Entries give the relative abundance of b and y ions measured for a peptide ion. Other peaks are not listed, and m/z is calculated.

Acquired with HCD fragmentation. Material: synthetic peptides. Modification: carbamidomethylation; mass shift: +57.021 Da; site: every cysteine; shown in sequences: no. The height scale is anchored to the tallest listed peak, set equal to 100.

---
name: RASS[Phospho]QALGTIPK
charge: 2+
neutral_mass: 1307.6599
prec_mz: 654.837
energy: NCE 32
peakList:
  - moz: 147.113
    int: 9.0
    ion: "y1+"
  - moz: 228.146
    int: 3.0
    ion: "b2+"
  - moz: 244.166
    int: 100.0
    ion: "y2+"
  - moz: 315.178
    int: 1.0
    ion: "b3+"
  - moz: 341.139
    int: 1.0
    ion: "b6++"
  - moz: 357.250
    int: 5.0
    ion: "y3+"
  - moz: 397.681
    int: 2.0
    ion: "b7++"
  - moz: 426.192
    int: 5.0
    ion: "b8++"
  - moz: 476.716
    int: 2.0
    ion: "b9++"
  - moz: 515.319
    int: 3.0
    ion: "y5+"
  - moz: 628.403
    int: 1.0
    ion: "y6+"
  - moz: 681.272
    int: 7.0
    ion: "b6+"
  - moz: 794.356
    int: 5.0
    ion: "b7+"
  - moz: 827.499
    int: 1.0
    ion: "y8+"
  - moz: 851.377
    int: 4.0
    ion: "b8+"
  - moz: 952.425
    int: 4.0
    ion: "b9+"
  - moz: 1065.509
    int: 7.0
    ion: "b10+"

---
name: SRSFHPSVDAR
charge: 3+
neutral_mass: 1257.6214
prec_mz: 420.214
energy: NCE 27
peakList:
  - moz: 175.119
    int: 4.0
    ion: "y1+"
  - moz: 244.140
    int: 2.0
    ion: "b2+"
  - moz: 246.156
    int: 66.0
    ion: "y2+"
  - moz: 308.154
    int: 20.0
    ion: "b5++"
  - moz: 322.672
    int: 100.0
    ion: "y6++"
  - moz: 331.172
    int: 2.0
    ion: "b3+"
  - moz: 356.680
    int: 2.0
    ion: "b6++"
  - moz: 361.183
    int: 7.0
    ion: "y3+"
  - moz: 400.196
    int: 11.0
    ion: "b7++"
  - moz: 460.251
    int: 16.0
    ion: "y4+"
  - moz: 478.241
    int: 23.0
    ion: "b4+"
  - moz: 507.244
    int: 29.0
    ion: "b9++"
  - moz: 508.251
    int: 5.0
    ion: "y9++"
  - moz: 547.283
    int: 42.0
    ion: "y5+"
  - moz: 615.300
    int: 78.0
    ion: "b5+"
  - moz: 644.336
    int: 34.0
    ion: "y6+"

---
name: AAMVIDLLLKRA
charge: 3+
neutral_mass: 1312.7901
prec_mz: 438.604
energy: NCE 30
peakList:
  - moz: 143.081
    int: 38.0
    ion: "b2+"
  - moz: 244.171
    int: 2.0
    ion: "y4++"
  - moz: 246.156
    int: 13.0
    ion: "y2+"
  - moz: 274.122
    int: 13.0
    ion: "b3+"
  - moz: 300.713
    int: 4.0
    ion: "y5++"
  - moz: 357.255
    int: 28.0
    ion: "y6++"
  - moz: 373.190
    int: 2.0
    ion: "b4+"
  - moz: 374.251
    int: 21.0
    ion: "y3+"
  - moz: 414.769
    int: 33.0
    ion: "y7++"
  - moz: 471.311
    int: 100.0
    ion: "y8++"
  - moz: 487.335
    int: 52.0
    ion: "y4+"
  - moz: 520.845
    int: 68.0
    ion: "y9++"
  - moz: 586.365
    int: 39.0
    ion: "y10++"
  - moz: 600.419
    int: 52.0
    ion: "y5+"
  - moz: 621.884
    int: 11.0
    ion: "y11++"
  - moz: 713.503
    int: 42.0
    ion: "y6+"
  - moz: 828.530
    int: 97.0
    ion: "y7+"
  - moz: 941.614
    int: 56.0
    ion: "y8+"
  - moz: 1040.683
    int: 9.0
    ion: "y9+"

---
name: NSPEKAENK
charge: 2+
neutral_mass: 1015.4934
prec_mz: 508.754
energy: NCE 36
peakList:
  - moz: 147.113
    int: 28.0
    ion: "y1+"
  - moz: 202.082
    int: 34.0
    ion: "b2+"
  - moz: 261.156
    int: 35.0
    ion: "y2+"
  - moz: 295.169
    int: 2.0
    ion: "y5++"
  - moz: 299.135
    int: 2.0
    ion: "b3+"
  - moz: 390.198
    int: 12.0
    ion: "y3+"
  - moz: 408.217
    int: 100.0
    ion: "y7++"
  - moz: 451.733
    int: 23.0
    ion: "y8++"
  - moz: 461.235
    int: 38.0
    ion: "y4+"
  - moz: 589.330
    int: 40.0
    ion: "y5+"
  - moz: 718.373
    int: 23.0
    ion: "y6+"
  - moz: 756.352
    int: 4.0
    ion: "b7+"
  - moz: 815.426
    int: 95.0
    ion: "y7+"